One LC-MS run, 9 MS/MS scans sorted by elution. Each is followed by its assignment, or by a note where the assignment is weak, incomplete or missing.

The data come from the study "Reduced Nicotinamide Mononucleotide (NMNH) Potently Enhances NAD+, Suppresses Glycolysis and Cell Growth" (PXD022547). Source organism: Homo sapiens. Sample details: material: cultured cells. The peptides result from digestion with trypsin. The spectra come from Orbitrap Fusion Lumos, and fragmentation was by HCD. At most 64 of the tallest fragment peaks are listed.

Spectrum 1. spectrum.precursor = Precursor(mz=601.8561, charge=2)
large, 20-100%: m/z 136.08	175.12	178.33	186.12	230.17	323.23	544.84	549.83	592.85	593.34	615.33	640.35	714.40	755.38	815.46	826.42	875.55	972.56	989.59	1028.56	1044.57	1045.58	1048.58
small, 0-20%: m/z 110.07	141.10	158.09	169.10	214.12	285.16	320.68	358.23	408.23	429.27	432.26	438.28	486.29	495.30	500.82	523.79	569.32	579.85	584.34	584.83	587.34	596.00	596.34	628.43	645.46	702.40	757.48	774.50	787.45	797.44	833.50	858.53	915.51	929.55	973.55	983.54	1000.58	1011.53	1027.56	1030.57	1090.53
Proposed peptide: NVNTEK(tmt)LR
Confidence: 0.99
Formula: C48[13C]4H92N15[15N]O16
Theoretical neutral mass: 1201.6982 Da
Precursor error: -0.4 ppm
Peak identities:
175.12	y1
645.46	y3
774.50	y4
875.55	y5
438.28	y5^2
989.59	y6
495.30	y6^2
544.84	y7^2
214.12	b2
915.51	b6
158.09	y1-NH3
628.43	y3-NH3
757.48	y4-NH3
858.53	y5-NH3
429.27	y5-H2O^2
972.56	y6-NH3
186.12	a2
592.85	precursor-H2O^2
593.34	precursor-NH3^2
230.17	whole tag

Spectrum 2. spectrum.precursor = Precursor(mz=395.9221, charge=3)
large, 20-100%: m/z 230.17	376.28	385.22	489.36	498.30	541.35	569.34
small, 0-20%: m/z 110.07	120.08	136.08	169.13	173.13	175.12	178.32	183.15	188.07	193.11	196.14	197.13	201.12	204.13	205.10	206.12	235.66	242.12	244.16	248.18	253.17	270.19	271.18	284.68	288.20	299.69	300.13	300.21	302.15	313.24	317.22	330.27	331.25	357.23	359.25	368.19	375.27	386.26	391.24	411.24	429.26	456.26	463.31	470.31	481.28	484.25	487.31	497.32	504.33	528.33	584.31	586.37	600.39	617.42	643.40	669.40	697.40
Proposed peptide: IRDLAQLK(tmt)
Confidence: 0.99
Formula: C50[13C]4H97N14[15N]O14
Theoretical neutral mass: 1184.7444 Da
Precursor error: +0.1 ppm
Peak identities:
376.28	y1
489.36	y2
617.42	y3
270.19	b2
385.22	b3
193.11	b3^2
498.30	b4
569.34	b5
697.40	b6
359.25	y1-NH3
600.39	y3-NH3
528.33	y7-NH3^2
253.17	b2-NH3
368.19	b3-NH3
481.28	b4-NH3
357.23	a3
470.31	a4
541.35	a5
669.40	a6
456.26	internal RDLA
230.17	whole tag

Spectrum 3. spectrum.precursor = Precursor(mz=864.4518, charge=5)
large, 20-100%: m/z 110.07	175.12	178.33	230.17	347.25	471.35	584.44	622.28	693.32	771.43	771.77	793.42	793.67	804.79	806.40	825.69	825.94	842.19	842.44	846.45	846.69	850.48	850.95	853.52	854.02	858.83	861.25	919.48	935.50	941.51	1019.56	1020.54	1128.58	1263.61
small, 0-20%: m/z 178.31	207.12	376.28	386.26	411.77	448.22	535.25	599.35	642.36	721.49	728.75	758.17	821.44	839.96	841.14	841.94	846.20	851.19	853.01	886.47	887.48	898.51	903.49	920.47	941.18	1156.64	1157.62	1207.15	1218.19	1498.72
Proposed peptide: LK(tmt)LHTFESHK(tmt)DEIFQVHWSPHNETILASSGTDR
Confidence: 0.99
Formula: C188[13C]8H299N51[15N]2O57
Theoretical neutral mass: 4317.2336 Da
Precursor error: -2.6 ppm
Peak identities:
175.12	y1
448.22	y4
535.25	y5
622.28	y6
693.32	y7
806.40	y8
919.48	y9
1020.54	y10
1263.61	y12
471.35	b2
584.44	b3
721.49	b4
411.77	b5^2
728.75	b14^3
1156.64	b15^2
771.43	b15^3
941.18	b19^3
110.07	immonium H
230.17	whole tag
941.51	b19^3 13C

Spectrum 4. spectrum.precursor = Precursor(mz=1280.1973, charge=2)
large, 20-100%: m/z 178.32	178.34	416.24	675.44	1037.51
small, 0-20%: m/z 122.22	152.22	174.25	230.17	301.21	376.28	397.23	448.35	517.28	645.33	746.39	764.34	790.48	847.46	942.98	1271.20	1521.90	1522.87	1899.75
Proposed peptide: (tmt)-ADTQTYQPYNK(tmt)DWIK(tmt) via the M+1 peak
Confidence: 0.98
Formula: C109[13C]12H183N24[15N]3O33
Theoretical neutral mass: 2557.3785 Da
Peak identities:
376.28	y1
675.44	y3
790.48	y4
1521.90	y8
301.21	b1
416.24	b2
517.28	b3
645.33	b4
746.39	b5
1037.51	b7
1271.20	precursor-NH3^2
847.46	internal PYNK(tmt)D
230.17	whole tag

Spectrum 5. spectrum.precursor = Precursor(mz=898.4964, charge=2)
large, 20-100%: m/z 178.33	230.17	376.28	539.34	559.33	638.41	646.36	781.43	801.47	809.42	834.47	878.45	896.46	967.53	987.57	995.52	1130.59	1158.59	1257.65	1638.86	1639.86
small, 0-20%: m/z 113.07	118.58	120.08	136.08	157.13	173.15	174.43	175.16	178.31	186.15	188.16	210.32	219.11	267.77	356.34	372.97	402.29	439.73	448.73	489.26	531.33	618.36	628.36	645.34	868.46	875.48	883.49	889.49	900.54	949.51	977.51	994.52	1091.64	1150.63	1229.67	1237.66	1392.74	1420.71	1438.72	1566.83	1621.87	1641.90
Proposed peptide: (tmt)-K(lac)ESYSVYVYK(tmt)
Confidence: 0.75
Peak identities:
376.28	y1
539.34	y2
638.41	y3
801.47	y4
900.54	y5
987.57	y6
1150.63	y7
1237.66	y8
559.33	b2
646.36	b3
809.42	b4
896.46	b5
448.73	b5^2
995.52	b6
1158.59	b7
1257.65	b8
1420.71	b9
878.45	b5-H2O
439.73	b5-H2O^2
977.51	b6-H2O
489.26	b6-H2O^2
402.29	a1
531.33	a2
618.36	a3
781.43	a4
868.46	a5
967.53	a6
1130.59	a7
889.49	precursor-H2O^2
136.08	immonium Y
230.17	whole tag

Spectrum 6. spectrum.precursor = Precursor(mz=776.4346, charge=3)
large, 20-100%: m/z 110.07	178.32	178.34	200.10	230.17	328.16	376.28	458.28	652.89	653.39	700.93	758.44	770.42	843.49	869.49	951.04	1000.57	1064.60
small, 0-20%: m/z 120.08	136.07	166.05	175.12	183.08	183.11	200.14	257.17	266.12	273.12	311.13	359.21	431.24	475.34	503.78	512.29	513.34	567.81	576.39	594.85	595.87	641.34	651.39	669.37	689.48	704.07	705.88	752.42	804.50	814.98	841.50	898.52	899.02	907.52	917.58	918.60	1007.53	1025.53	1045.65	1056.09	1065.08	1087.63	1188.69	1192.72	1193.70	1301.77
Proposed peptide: AQQVSQGLDVLTAK(tmt)VENAAR
Confidence: 0.99
Formula: C96[13C]4H172N29[15N]O33
Theoretical neutral mass: 2326.2808 Da
Precursor error: +0.5 ppm
Peak identities:
175.12	y1
431.24	y4
1087.63	y8
1188.69	y9
594.85	y9^2
1301.77	y10
651.39	y10^2
700.93	y11^2
758.44	y12^2
814.98	y13^2
843.49	y14^2
907.52	y15^2
951.04	y16^2
1000.57	y17^2
1064.60	y18^2
200.10	b2
328.16	b3
641.34	y6-H2O
898.52	y15-H2O^2
899.02	y15-NH3^2
1056.09	y18-NH3^2
183.08	b2-NH3
311.13	b3-NH3
770.42	precursor-H2O^3
273.12	internal SQG
230.17	whole tag

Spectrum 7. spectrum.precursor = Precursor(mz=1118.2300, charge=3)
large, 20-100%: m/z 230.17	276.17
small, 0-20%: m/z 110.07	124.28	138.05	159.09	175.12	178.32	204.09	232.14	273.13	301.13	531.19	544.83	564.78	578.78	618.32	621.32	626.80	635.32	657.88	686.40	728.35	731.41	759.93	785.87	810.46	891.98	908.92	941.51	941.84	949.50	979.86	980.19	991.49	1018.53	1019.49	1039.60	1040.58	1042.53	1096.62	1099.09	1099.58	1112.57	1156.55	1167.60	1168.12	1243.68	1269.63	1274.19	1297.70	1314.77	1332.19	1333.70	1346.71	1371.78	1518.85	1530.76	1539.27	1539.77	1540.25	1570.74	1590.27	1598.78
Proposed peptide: NWDDMK(tmt)HLWDYTFGPEK(tmt)LNIDTR
Confidence: 0.99
Formula: C147[13C]8H228N36[15N]2O43S
Theoretical neutral mass: 3351.6752 Da
Precursor error: -2.1 ppm
Peak identities:
175.12	y1
276.17	y2
618.32	y5
731.41	y6
544.83	y7^2
1314.77	y9
657.88	y9^2
1371.78	y10
686.40	y10^2
1518.85	y11
759.93	y11^2
810.46	y12^2
891.98	y13^2
949.50	y14^2
1042.53	y15^2
1099.09	y16^2
1167.60	y17^2
979.86	y20^3
301.13	b2
531.19	b4
1019.49	b6
1156.55	b7
578.78	b7^2
1269.63	b8
635.32	b8^2
728.35	b9^2
1570.74	b10
785.87	b10^2
1539.27	b21^2
626.80	b8-NH3^2
908.92	b12-H2O^2
1530.76	b21-NH3^2
273.13	a2
991.49	a6
1112.57	precursor-NH3^3
110.07	immonium H
159.09	immonium W
230.17	whole tag
980.19	y20^3 13C
1099.58	y16^2 13C
1539.77	b21^2 13C

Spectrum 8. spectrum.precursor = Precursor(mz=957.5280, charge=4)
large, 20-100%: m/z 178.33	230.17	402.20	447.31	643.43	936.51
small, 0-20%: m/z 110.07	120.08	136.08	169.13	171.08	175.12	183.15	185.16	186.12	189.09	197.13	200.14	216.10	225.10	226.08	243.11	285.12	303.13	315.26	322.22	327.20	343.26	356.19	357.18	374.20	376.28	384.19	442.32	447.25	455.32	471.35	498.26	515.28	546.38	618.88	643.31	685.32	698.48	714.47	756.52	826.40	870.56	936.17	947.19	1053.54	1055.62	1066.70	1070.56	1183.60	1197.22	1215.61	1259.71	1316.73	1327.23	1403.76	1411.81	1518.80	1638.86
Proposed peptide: STNVIVDSGGFDELGGLLK(tmt)PTVASQNQNLPVAK(tmt)
Confidence: 0.90
Formula: C163[13C]8H282N42[15N]2O54
Theoretical neutral mass: 3826.0882 Da
Precursor error: -1.4 ppm
Peak identities:
376.28	y1
447.31	y2
546.38	y3
643.43	y4
322.22	y4^2
756.52	y5
870.56	y6
1197.22	y19^2
189.09	b2
303.13	b3
402.20	b4
515.28	b5
171.08	b2-H2O
285.12	b3-H2O
384.19	b4-H2O
498.26	b5-NH3
374.20	a4
169.13	internal PV-CO
197.13	internal PV
216.10	internal TN
243.11	internal QN
327.20	internal NVI
356.19	internal QNL
357.18	internal ELGG
471.35	internal LK(tmt)
120.08	immonium F
230.17	whole tag

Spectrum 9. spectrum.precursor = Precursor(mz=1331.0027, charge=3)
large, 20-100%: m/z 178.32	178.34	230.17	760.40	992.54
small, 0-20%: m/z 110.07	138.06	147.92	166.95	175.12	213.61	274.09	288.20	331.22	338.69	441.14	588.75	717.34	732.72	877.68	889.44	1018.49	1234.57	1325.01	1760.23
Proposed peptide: (tmt)-TNISDEESEQATEMLVHNAQNLMQSVK(tmt)ETVR via the M+1 peak
Confidence: 0.60
Peak identities:
175.12	y1
992.54	y15^2
331.22	b1
760.40	b5
889.44	b6
1018.49	b7
1234.57	b9
1325.01	precursor-NH3^3
110.07	immonium H
230.17	whole tag